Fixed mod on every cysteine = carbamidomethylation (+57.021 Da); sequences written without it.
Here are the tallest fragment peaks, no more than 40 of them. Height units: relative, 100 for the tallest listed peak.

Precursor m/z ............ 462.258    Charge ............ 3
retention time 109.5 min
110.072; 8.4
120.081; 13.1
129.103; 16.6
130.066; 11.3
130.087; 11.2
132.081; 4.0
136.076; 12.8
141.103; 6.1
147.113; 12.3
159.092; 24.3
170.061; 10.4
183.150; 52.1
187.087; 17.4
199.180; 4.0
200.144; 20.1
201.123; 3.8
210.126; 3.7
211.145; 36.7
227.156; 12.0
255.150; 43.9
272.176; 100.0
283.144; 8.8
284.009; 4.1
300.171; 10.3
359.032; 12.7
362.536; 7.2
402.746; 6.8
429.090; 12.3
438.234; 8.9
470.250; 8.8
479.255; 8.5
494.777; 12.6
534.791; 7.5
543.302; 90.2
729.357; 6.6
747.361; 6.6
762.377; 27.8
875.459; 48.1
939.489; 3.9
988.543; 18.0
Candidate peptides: {"WIPLINERTDK": "high, 99%"}
Theoretical neutral mass: 1383.7510 Da
Stretches of unproven order: W1-I2, N6-D10
Peak assignments: 147.113 y1 | 762.377 y6 | 875.459 y7 | 438.234 y7++ | 988.543 y8 | 494.777 y8++ | 543.302 y9++ | 362.536 y9+++ | 300.171 b2 | 129.103 y1-H2O | 130.087 y1-NH3 | 534.791 y9-NH3++ | 272.176 a2 | 183.150 IP-CO internal | 211.145 IP internal | 159.092 immonium W

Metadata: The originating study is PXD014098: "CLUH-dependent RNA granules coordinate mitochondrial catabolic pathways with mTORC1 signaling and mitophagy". The biological source of the sample is Mus musculus. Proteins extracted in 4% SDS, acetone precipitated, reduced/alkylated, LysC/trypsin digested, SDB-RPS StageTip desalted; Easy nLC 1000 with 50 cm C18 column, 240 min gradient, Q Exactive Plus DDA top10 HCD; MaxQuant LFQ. Sample conditions: material: primary hepatocytes; genotype: liver-specific Cluh knockout. The proteins were cleaved with trypsin. Fragmentation used: HCD.